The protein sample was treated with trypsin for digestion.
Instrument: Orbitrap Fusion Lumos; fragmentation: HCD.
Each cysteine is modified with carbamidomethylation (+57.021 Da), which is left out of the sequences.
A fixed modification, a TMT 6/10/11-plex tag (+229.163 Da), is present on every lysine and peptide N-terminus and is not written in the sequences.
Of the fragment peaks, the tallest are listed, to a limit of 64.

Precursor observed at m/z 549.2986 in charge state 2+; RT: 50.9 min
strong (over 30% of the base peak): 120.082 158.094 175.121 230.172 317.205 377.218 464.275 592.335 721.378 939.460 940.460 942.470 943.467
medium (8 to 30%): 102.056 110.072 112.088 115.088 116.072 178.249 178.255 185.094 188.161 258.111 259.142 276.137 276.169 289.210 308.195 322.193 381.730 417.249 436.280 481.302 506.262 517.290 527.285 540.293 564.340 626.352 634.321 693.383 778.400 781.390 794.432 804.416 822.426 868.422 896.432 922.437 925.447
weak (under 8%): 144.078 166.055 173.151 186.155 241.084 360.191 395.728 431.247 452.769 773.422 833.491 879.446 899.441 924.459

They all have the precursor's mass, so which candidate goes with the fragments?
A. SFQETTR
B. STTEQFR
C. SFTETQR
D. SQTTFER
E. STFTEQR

Pick A, SFQETTR. b and y ions matched in the spectrum: 11 for A, 4 for B, 5 for C, 4 for D and 3 for E.

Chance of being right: 0.99
Peak identities: E immonium = 102.056; R-NH3 immonium = 112.088; F immonium = 120.082; y1-NH3 = 158.094; y1 = 175.121; tag ion = 230.172; internal QE = 258.111; y2-NH3 = 259.142; internal FQ = 276.137; y2 = 276.169; a1 = 289.210; b1 = 317.205; y3-NH3 = 360.191; y3 = 377.218; a2 = 436.280; b2 = 464.275; y4 = 506.262; precursor-H2O 2+ = 540.293; a3 = 564.340; b3 = 592.335; y5 = 634.321; a4 = 693.383; b4 = 721.378; y6 = 781.390; a5 = 794.432; b5-H2O = 804.416; b5 = 822.426